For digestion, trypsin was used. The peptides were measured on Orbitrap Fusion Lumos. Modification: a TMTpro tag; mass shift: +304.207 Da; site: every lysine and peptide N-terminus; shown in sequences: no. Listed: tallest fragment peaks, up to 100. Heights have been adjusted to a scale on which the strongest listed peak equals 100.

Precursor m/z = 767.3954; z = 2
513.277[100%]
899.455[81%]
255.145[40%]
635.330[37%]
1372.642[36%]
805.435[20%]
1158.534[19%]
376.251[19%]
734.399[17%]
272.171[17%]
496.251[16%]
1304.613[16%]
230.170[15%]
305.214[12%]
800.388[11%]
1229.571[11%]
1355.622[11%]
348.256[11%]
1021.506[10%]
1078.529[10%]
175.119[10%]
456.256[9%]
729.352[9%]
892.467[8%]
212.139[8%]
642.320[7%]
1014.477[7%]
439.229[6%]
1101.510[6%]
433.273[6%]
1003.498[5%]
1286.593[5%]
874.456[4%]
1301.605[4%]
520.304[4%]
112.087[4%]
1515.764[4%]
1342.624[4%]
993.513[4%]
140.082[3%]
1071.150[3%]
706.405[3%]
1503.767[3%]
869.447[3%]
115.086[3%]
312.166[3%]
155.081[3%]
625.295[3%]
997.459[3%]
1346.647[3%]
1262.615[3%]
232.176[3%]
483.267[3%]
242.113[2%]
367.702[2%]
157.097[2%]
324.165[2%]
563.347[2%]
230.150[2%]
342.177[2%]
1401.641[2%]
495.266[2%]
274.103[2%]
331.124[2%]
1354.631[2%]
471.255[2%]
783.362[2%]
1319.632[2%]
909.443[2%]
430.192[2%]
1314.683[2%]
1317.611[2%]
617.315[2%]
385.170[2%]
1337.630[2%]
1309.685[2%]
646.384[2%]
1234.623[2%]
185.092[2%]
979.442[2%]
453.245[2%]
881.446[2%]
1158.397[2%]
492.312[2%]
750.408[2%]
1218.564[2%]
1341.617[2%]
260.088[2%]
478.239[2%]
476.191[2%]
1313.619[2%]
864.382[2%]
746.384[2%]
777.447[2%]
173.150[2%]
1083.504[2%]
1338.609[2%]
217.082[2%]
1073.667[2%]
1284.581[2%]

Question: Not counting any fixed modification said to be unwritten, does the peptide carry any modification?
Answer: No modifications to list.

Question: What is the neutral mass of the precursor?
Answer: 1532.776 Da, calculated as (m/z − 1.00728) × 2.

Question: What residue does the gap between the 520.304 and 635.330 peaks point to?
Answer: A residue mass of 115.027, that of aspartate (D), matches the observed gap of 115.026.

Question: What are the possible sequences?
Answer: AGSDVASEGPSPR (secure, 99%)

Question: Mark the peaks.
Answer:
175.119 y1+
272.171 y2+
456.256 y4+
513.277 y5+
642.320 y6+
729.352 y7+
800.388 y8+
899.455 y9+
1014.477 y10+
1101.510 y11+
1158.534 y12+
376.251 b1+
433.273 b2+
520.304 b3+
635.330 b4+
734.399 b5+
805.435 b6+
892.467 b7+
1021.506 b8+
1078.529 b9+
1262.615 b11+
255.145 y2-NH3+
342.177 y3-NH3+
439.229 y4-NH3+
495.266 y5-H2O+
496.251 y5-NH3+
625.295 y6-NH3+
783.362 y8-NH3+
881.446 y9-H2O+
997.459 y10-NH3+
1083.504 y11-H2O+
617.315 b4-H2O+
874.456 b7-H2O+
1003.498 b8-H2O+
348.256 a1+
492.312 a3+
706.405 a5+
993.513 a8+
1234.623 a11+
155.081 int. GP
157.097 int. PS-CO
185.092 int. PS
217.082 int. SE
242.113 int. GPS
260.088 int. GSD
274.103 int. SEG
112.087 immonium R-NH3
305.214 tag ion